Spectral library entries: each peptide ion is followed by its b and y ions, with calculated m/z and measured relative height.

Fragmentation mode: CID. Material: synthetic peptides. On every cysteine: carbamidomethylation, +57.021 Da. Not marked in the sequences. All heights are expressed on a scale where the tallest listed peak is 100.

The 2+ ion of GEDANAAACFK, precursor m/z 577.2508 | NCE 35
(596.286, 100) y5
(525.249, 80) y4
(781.366, 57) y7
(667.323, 55) y6
(454.212, 54) y3
(967.430, 34) y9
(558.215, 33) b6
(373.135, 17) b4
(484.219, 17) y9++
(700.290, 17) b8
(852.403, 17) y8
(294.181, 15) y2
(487.178, 15) b5
(1007.389, 15) b10
(302.098, 14) b3
(629.253, 14) b7
(860.320, 14) b9
(187.071, 10) b2
(391.187, 2) y7++

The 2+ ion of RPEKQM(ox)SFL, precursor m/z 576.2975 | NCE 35
(511.299, 100) b4
(254.161, 32) b2
(383.204, 26) b3
(639.357, 22) b5
(786.393, 20) b6
(437.216, 15) b7++
(393.700, 10) b6++
(279.170, 8) y2
(769.391, 8) y6
(873.425, 8) b7
(995.487, 7) y8
(898.434, 6) y7
(513.238, 4) y4
(641.296, 4) y5
(366.202, 3) y3
(320.182, 1) b5++

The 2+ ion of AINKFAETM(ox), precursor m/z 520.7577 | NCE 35
(856.387, 100) y7
(774.414, 74) b7
(645.372, 65) b6
(267.101, 54) y2
(614.249, 35) y5
(396.144, 32) y3
(875.462, 28) b8
(427.266, 23) b4
(467.181, 21) y4
(185.128, 20) b2
(166.053, 13) y1
(428.697, 13) y7++
(742.344, 13) y6
(574.335, 11) b5
(299.171, 10) b3
(485.239, 8) y8++
(438.235, 5) b8++

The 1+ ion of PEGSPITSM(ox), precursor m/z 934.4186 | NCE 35
(564.270, 100) y5
(581.293, 54) b6
(682.341, 33) b7
(769.373, 32) b8
(708.323, 18) y7
(354.133, 12) y3
(371.156, 9) b4
(651.302, 9) y6
(468.209, 5) b5
(284.124, 4) b3
(837.366, 2) y8

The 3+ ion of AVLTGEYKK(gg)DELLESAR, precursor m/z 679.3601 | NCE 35
(876.942, 100) y14++
(933.484, 96) y15++
(826.418, 50) y13++
(575.315, 27) y5
(462.231, 20) y4
(731.383, 16) b12++
(688.399, 13) y6
(733.386, 11) y11++
(787.925, 11) b13++
(797.907, 10) y12++
(817.441, 10) y7
(734.372, 9) b7
(651.854, 8) y10++
(333.188, 6) y3
(385.245, 6) b4
(852.446, 6) b14++
(284.197, 5) b3
(610.320, 5) b10++
(932.468, 5) y8
(552.806, 4) b9++
(571.309, 3) b6
(587.807, 3) y9++
(895.962, 3) b15++
(442.266, 1) b5
(931.481, 1) b16++
(1174.606, 1) y9